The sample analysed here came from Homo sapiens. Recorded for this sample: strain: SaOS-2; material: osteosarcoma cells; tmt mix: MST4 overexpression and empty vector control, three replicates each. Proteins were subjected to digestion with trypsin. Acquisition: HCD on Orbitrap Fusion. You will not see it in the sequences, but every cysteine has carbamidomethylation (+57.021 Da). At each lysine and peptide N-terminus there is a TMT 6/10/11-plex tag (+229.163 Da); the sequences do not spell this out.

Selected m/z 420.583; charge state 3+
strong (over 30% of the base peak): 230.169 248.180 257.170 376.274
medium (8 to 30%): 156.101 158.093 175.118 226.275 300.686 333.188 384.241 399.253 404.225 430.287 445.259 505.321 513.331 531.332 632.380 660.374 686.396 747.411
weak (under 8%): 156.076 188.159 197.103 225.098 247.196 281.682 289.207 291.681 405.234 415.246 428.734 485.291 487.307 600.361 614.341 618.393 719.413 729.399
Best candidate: STLESHK
Probability: 90%
PTMs: only the fixed ones; Formula: C49[13C]8H96N12[15N]2O17; Share of listed intensity explained: 52%; Bond coverage: 4 of 6; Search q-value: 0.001; Protein's organism: Homo sapiens; Residues whose order the peaks leave open: S1-L3
Peaks accounted for: 230.17 [tag ion], 257.17 [y2^2], 289.21 [a1], 291.68 [y3-H2O^2], 300.69 [y3^2], 376.27 [y1], 513.33 [y2], 531.33 [b3], 600.36 [y3], 632.38 [a4], 660.37 [b4], 719.41 [a5], 729.40 [y4], 747.41 [b5]